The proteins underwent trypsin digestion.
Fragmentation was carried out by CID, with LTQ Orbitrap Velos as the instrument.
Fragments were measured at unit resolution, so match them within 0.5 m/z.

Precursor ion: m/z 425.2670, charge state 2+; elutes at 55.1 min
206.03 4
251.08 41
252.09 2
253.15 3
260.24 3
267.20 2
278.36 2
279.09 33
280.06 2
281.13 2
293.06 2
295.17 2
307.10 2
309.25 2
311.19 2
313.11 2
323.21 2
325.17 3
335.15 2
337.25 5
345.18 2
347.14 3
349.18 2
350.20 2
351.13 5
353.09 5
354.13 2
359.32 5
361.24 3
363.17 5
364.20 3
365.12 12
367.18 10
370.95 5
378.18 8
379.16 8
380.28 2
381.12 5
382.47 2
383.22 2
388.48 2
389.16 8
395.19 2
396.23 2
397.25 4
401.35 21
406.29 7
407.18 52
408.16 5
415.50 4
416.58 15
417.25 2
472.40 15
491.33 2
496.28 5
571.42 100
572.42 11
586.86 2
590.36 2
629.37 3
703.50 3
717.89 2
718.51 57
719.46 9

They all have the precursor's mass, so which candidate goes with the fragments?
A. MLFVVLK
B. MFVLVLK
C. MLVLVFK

B, which is MFVLVLK.

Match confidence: firm, 99%
Ion assignments: 571.42 (y5); 718.51 (y6); 251.08 (a2); 279.09 (b2); 472.40 (y4); 416.58 (parent-H2O++); 572.42 (y5 isotope); 719.46 (y6 isotope); 378.18 (b3); 359.32 (y3); 260.24 (y2); 703.50 (b6); 590.36 (b5); 491.33 (b4)